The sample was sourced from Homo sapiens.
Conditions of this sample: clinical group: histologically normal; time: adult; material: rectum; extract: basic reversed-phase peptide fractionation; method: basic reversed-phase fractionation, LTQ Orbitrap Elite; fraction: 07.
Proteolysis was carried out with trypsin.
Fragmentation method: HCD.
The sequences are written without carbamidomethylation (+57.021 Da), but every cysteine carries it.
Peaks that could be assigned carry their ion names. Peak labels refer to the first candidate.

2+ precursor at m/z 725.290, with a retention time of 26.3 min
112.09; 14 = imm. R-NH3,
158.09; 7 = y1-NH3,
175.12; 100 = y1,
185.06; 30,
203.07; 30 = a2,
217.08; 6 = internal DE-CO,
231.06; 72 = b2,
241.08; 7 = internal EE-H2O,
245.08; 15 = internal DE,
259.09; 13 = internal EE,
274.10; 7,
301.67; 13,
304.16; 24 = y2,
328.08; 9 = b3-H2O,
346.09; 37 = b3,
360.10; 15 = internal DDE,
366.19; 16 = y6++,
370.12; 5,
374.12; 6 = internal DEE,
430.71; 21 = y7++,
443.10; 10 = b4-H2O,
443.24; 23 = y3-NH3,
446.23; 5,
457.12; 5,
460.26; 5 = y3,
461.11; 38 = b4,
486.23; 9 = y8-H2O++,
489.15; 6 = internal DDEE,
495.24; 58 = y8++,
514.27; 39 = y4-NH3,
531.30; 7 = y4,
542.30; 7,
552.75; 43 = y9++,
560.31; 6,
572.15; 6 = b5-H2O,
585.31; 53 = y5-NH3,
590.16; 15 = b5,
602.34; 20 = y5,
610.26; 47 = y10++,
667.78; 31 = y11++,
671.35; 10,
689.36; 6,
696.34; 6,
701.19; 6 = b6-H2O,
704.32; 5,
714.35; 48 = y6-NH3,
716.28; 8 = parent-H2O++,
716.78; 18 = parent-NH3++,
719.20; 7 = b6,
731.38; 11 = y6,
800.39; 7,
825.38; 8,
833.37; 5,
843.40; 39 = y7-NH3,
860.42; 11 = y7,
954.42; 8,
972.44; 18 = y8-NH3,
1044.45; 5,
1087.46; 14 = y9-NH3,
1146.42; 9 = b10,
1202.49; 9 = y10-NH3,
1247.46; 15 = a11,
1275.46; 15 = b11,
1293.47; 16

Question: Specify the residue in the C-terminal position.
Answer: Arginine, R.

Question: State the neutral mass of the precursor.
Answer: Using (m/z − 1.00728) × 2, the mass is 1448.565 Da.

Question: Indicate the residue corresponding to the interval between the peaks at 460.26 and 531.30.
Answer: Here the gap is 71.04, a match for alanine (A) with its residue mass of 71.04.

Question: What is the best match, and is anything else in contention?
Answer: N[Deamidated]DDDEEEAARER, probability 0.99